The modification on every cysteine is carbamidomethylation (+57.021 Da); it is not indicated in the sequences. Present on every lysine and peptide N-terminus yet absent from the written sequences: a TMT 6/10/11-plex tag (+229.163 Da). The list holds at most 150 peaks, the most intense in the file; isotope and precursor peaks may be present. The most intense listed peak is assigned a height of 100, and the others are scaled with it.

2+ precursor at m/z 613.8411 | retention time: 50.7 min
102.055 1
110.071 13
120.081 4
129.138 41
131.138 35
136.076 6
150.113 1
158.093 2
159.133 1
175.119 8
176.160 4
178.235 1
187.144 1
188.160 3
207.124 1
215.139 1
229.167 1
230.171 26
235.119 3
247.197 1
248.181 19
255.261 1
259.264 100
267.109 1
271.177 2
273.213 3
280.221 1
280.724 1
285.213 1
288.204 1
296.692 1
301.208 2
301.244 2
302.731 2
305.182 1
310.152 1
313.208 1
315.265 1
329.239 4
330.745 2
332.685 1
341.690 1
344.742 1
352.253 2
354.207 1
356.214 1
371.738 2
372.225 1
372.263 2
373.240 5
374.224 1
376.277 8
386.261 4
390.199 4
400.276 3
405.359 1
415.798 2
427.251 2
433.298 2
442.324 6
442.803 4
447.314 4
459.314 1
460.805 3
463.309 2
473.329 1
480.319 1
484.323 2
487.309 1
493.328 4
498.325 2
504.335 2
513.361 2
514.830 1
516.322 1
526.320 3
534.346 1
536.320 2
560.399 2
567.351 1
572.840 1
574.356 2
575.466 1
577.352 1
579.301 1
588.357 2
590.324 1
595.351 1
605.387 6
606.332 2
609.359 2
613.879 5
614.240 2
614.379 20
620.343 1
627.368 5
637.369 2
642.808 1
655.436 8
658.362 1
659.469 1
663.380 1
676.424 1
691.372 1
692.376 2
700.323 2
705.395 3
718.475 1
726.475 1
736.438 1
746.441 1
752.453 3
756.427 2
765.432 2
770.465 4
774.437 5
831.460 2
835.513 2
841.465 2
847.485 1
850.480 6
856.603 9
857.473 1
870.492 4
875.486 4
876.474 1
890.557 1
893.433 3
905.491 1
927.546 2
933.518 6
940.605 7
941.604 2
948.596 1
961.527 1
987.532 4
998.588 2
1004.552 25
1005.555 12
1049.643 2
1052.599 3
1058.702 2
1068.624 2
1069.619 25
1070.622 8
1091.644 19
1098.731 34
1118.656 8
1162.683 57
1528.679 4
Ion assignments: y1 (175.119), y2 (288.204), y4 (536.320), y5 (637.369), y6 (736.438), y7 (850.480), b3 (590.324), b4 (691.372), y1-NH3 (158.093), y2-NH3 (271.177), y3-NH3 (372.225), y5-NH3 (620.343), b2-CH4SO (427.251), b3-CH4SO (526.320), b4-CH4SO (627.368), b5-CH4SO (774.437), b6-CH4SO (875.486), imm F (120.081), tag ion (230.171), reporter (129.138), reporter (131.138)
Top candidate: M(+15.99)NVTFTLR
Reliability: 90%
Elemental formula: C51[13C]4H92N13[15N]O15S
Precursor error: -1.3 ppm
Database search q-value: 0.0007
From protein: Phosphoserine aminotransferase (serC, P80862)
Species: Bacillus subtilis
Residues whose order the peaks leave open: F5-T6

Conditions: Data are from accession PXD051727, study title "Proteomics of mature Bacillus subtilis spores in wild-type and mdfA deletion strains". The sample is from Bacillus subtilis PY79. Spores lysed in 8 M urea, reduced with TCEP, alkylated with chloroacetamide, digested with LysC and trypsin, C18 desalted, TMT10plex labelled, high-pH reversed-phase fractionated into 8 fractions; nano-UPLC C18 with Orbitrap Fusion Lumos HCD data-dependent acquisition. The sample: strain: PY79; material: mature spores; extract: high pH reversed-phase peptide fraction; fraction: 6. Proteolysis: trypsin.